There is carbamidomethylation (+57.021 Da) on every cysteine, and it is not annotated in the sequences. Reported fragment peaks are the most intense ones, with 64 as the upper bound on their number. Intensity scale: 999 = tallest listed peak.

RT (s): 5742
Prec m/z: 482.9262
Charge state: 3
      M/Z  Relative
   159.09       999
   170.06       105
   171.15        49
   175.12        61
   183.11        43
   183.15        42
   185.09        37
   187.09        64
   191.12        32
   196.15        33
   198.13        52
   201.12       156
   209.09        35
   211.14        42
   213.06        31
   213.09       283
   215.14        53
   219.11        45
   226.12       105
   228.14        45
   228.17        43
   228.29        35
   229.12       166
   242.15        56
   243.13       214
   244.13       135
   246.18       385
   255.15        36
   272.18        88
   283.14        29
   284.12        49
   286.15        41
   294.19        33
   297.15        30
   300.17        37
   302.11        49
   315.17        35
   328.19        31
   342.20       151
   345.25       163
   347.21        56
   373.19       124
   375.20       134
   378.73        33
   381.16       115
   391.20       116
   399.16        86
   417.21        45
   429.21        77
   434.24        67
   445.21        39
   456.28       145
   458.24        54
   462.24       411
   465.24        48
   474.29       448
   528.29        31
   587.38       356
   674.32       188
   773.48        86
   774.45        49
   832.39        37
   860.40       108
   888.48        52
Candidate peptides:
#1 DKFAPDWIEVVK (prob. 0.99)
Modifications: none | Calculated mass: 1445.7555 Da | Mass error: +0.9 ppm | Share of listed intensity explained: 78% | Bond coverage: 9 of 11 | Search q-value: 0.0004 | Source protein: Hemolin (A0A8R2M820) | Residues: 3506-3517 | Organism: Bombyx mori | Order not shown by the fragments: D1-K2, V11-K12
What each peak is: [(159.09, "imm. W"), (185.09, "int PD-CO"), (191.12, "int FA-CO"), (201.12, "int EV-CO"), (213.09, "int PD"), (215.14, "int IE-CO"), (219.11, "int FA"), (226.12, "b2-H2O"), (228.17, "y2-H2O"), (229.12, "int EV"), (243.13, "int IE"), (244.13, "b2"), (246.18, "y2"), (272.18, "int WI-CO"), (284.12, "int APD"), (300.17, "int WI"), (302.11, "int DW"), (328.19, "int EVV"), (342.20, "int IEV"), (345.25, "y3"), (347.21, "int KFA"), (373.19, "b3-H2O"), (391.20, "b3"), (399.16, "int PDW"), (429.21, "int WIE"), (434.24, "a4"), (445.21, "b4-NH3"), (456.28, "y4-H2O"), (462.24, "b4"), (474.29, "y4"), (587.38, "y5"), (674.32, "b6"), (860.40, "b7"), (888.48, "y7")]

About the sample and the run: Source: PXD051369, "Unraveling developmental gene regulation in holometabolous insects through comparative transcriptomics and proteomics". The analysed material came from Bombyx mori. The sample: material: whole animal; time: egg, freshly laid (white); stage: egg. The protease used was trypsin. MS/MS on Orbitrap Exploris 480, fragmentation by HCD.